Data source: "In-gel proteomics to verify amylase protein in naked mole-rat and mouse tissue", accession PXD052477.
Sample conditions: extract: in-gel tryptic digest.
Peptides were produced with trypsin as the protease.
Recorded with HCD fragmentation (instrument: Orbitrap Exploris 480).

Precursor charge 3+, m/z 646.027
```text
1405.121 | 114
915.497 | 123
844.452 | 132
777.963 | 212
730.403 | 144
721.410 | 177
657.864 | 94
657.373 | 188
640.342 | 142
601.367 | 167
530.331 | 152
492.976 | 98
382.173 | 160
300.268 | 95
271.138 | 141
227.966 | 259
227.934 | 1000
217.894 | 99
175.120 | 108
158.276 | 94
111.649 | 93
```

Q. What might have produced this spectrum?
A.
- [Gln->pyro-Glu]-QAAQIKRLEANEAELLR	confident

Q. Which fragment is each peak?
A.
  175.120 y1+
  271.138 internal AAQ
  382.173 b4+
  530.331 y4+
  601.367 y5+
  640.342 prec-NH3+++
  657.373 y11++
  721.410 y12++
  730.403 y6+
  777.963 y13++
  844.452 y7+
  915.497 y8+

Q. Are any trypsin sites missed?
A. Missed cleavage count: 2; located after K6 and R7.

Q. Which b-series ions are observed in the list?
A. b4.